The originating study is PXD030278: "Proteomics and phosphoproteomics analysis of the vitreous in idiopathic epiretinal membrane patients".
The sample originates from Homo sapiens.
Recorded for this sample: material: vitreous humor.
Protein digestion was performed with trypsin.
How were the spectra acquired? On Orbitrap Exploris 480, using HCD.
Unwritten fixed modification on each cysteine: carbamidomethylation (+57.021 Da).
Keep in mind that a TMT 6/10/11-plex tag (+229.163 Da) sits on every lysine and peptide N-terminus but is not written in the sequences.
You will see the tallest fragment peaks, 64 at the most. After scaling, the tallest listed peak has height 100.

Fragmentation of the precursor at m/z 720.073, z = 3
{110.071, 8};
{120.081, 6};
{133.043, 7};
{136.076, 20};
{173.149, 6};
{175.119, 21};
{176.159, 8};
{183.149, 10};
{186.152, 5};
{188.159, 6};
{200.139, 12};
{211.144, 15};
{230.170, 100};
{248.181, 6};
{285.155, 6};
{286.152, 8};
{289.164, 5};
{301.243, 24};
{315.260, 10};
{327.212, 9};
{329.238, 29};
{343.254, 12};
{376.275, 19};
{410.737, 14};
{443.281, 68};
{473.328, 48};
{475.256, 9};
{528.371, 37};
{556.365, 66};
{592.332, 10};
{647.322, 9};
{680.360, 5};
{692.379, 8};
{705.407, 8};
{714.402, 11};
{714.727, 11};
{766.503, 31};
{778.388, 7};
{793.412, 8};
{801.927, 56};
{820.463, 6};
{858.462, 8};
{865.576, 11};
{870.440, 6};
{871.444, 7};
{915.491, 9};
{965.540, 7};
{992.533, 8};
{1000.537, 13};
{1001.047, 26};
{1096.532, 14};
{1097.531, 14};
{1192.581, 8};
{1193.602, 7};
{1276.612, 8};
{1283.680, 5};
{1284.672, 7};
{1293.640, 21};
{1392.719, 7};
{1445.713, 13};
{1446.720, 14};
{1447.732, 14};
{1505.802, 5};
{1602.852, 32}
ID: VNIPLVTNEECQKR (confidence 99%)
PTMs: only the fixed ones | Chemical formula: C87[13C]8H162N24[15N]2O28S | Calculated monoisotopic mass: 2157.1982 Da | Species: Homo sapiens | Measured neutral mass: 2157.197 Da | Order not shown by the fragments: N8-E9, C11-K13
Assigned peaks:
{110.071, 8} unassigned;
{120.081, 6} unassigned;
{133.043, 7} Imm-C(cam);
{136.076, 20} unassigned;
{173.149, 6} unassigned;
{175.119, 21} y1;
{176.159, 8} unassigned;
{183.149, 10} IP-CO internal;
{186.152, 5} unassigned;
{188.159, 6} unassigned;
{200.139, 12} unassigned;
{211.144, 15} IP internal;
{230.170, 100} intact tag;
{248.181, 6} unassigned;
{285.155, 6} unassigned;
{286.152, 8} unassigned;
{289.164, 5} unassigned;
{301.243, 24} a1;
{315.260, 10} unassigned;
{327.212, 9} unassigned;
{329.238, 29} b1;
{343.254, 12} unassigned;
{376.275, 19} unassigned;
{410.737, 14} y4^2+;
{443.281, 68} b2;
{473.328, 48} unassigned;
{475.256, 9} y5^2+;
{528.371, 37} a3;
{556.365, 66} b3;
{592.332, 10} unassigned;
{647.322, 9} y8^2+;
{680.360, 5} unassigned;
{692.379, 8} unassigned;
{705.407, 8} unassigned;
{714.402, 11} precursor-NH3^3+;
{714.727, 11} unassigned;
{766.503, 31} b5;
{778.388, 7} unassigned;
{793.412, 8} y11-NH3^2+;
{801.927, 56} y11^2+;
{820.463, 6} y4;
{858.462, 8} y12^2+;
{865.576, 11} b6;
{870.440, 6} unassigned;
{871.444, 7} unassigned;
{915.491, 9} y13^2+;
{965.540, 7} unassigned;
{992.533, 8} unassigned;
{1000.537, 13} unassigned;
{1001.047, 26} unassigned;
{1096.532, 14} unassigned;
{1097.531, 14} unassigned;
{1192.581, 8} y7;
{1193.602, 7} unassigned;
{1276.612, 8} y8-NH3;
{1283.680, 5} unassigned;
{1284.672, 7} unassigned;
{1293.640, 21} y8;
{1392.719, 7} y9;
{1445.713, 13} unassigned;
{1446.720, 14} unassigned;
{1447.732, 14} unassigned;
{1505.802, 5} y10;
{1602.852, 32} y11